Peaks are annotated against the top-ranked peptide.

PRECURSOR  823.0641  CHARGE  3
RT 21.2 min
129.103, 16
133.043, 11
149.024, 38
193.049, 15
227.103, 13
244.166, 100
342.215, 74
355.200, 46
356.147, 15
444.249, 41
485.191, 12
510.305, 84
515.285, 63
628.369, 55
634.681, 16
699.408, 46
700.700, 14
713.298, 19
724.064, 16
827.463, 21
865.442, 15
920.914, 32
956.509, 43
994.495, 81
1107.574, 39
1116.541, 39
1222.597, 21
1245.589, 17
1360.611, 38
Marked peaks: 244.166: y2 | 444.249: y4 | 515.285: y5 | 628.369: y6 | 699.408: y7 | 827.463: y8 | 956.509: y9 | 1116.541: y10 | 1245.589: y11 | 1360.611: y12 | 342.215: b4 | 510.305: b6 | 865.442: b9 | 994.495: b10 | 1107.574: b11 | 1222.597: b12 | 129.103: y1-H2O | 355.200: y3-H2O | 227.103: internal PE | 356.147: internal PEE | 485.191: internal PEEE | 713.298: internal PEEELD | 133.043: imm C(cam)
Call: KAAAPAPEEELDEC[Carbamidomethyl]EQALAAEPK
Probability correct: 99%
Lower-ranked matches: none
Calculated mass: 2466.1584 Da
Intensity explained: 87%
Bond coverage: 14 of 22
Measured neutral mass: 2466.170 Da

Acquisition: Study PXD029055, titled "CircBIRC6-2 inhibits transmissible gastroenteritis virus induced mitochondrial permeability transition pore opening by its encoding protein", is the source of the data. The sample was sourced from Sus scrofa domesticus. Sample conditions: strain: IPEC-J2; material: cells; genotype: overexpression of Flag-BIRC6-236aa; treatment: TGEV infection; dose: 1 MOI; time: 12 h after infection; extract: anti-Flag immunoprecipitate. Peptides were produced with trypsin as the protease. The fragmentation method was HCD, and the measurements were made on Orbitrap Fusion Lumos.